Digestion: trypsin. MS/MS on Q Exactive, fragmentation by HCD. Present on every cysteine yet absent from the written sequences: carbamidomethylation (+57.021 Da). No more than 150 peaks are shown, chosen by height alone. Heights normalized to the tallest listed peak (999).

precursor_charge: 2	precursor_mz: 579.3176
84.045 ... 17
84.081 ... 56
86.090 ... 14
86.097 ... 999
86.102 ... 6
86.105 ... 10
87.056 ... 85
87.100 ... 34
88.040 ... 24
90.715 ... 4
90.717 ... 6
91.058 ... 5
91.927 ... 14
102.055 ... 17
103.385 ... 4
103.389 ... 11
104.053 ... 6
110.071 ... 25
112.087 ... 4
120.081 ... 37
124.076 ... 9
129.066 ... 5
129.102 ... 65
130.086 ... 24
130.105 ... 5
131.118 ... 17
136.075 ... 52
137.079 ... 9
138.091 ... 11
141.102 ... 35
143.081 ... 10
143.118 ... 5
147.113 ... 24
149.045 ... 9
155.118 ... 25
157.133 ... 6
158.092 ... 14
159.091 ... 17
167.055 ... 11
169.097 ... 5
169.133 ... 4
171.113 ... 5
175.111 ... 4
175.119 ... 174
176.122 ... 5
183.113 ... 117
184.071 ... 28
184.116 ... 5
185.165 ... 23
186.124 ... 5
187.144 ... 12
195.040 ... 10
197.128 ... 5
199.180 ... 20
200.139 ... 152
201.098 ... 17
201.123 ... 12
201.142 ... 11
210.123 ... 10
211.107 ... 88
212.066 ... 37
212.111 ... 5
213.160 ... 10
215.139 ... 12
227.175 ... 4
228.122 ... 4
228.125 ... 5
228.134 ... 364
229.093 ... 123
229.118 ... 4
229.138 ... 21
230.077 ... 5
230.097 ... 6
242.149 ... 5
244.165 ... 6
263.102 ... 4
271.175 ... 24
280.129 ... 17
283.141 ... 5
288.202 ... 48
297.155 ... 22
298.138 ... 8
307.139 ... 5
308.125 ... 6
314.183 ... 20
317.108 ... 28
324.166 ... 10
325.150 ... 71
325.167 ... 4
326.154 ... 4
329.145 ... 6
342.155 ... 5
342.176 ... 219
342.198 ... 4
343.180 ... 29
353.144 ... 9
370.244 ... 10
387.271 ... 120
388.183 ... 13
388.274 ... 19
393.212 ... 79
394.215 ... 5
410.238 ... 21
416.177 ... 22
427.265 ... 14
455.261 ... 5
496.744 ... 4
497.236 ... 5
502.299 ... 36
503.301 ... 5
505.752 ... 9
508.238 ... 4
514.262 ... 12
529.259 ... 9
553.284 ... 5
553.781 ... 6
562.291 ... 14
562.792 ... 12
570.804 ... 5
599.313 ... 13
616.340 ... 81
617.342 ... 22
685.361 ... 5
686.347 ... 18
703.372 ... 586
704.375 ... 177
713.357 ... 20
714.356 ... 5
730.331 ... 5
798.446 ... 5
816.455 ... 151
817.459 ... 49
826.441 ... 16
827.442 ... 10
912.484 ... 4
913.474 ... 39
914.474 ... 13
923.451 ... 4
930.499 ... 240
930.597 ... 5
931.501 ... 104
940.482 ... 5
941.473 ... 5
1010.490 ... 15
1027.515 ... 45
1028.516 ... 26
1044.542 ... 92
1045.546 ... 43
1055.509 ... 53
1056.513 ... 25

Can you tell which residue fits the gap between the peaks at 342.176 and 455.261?
The match is leucine or isoleucine (L/I): gap 113.085, residue mass 113.084.

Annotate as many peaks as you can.
175.119 is y1, 288.202 is y2, 387.271 is y3, 502.299 is y4, 616.340 is y5, 703.372 is y6, 816.455 is y7, 930.499 is y8, 1044.542 is y9, 228.134 is b2, 342.176 is b3, 455.261 is b4, 158.092 is y1-NH3, 271.175 is y2-NH3, 370.244 is y3-NH3, 599.313 is y5-NH3, 685.361 is y6-H2O, 686.347 is y6-NH3, 798.446 is y7-H2O, 912.484 is y8-H2O, 913.474 is y8-NH3, 1027.515 is y9-NH3, 514.262 is y9-NH3++, 210.123 is b2-H2O, 211.107 is b2-NH3, 324.166 is b3-H2O, 325.150 is b3-NH3, 200.139 is a2, 314.183 is a3, 427.265 is a4, 570.804 is precursor-NH3++, 183.113 is internal IS-H2O, 185.165 is internal VI-CO, 201.098 is internal NN-CO, 201.123 is internal IS, 213.160 is internal VI, 229.093 is internal NN, 230.077 is internal ND, 317.108 is internal SND, 329.145 is internal NDV, 416.177 is internal SNDV, 86.097 is imm L/I, 87.056 is imm N, 88.040 is imm D, 112.087 is imm R-NH3, 176.122 is y1 isotope, 184.116 is internal IS-H2O isotope, 201.142 is a2 isotope, 212.111 is b2-NH3 isotope, 229.138 is b2 isotope, 325.167 is b3-H2O isotope, 326.154 is b3-NH3 isotope, 343.180 is b3 isotope, 388.274 is y3 isotope, 503.301 is y4 isotope, 617.342 is y5 isotope, 704.375 is y6 isotope, 817.459 is y7 isotope, 914.474 is y8-NH3 isotope, 931.501 is y8 isotope, 1028.516 is y9-NH3 isotope, 1045.546 is y9 isotope

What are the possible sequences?
#1 INNISNDVIR (99%)

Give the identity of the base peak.
Peak at m/z 86.097, assigned imm L/I: the immonium ion of leucine or isoleucine.

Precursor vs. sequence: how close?
m/z (calc) = 579.3173; error = +0.5 ppm.

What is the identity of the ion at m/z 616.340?
Ion: y5. m/z: 616.340. Corresponds to the last 5 residues (NDVIR), charge 1+.

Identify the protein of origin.
H+transporting two-sector ATPase C (AC39) subunit (Cthe_2265, A3DHN8, Acetivibrio thermocellus), residues 322 to 331.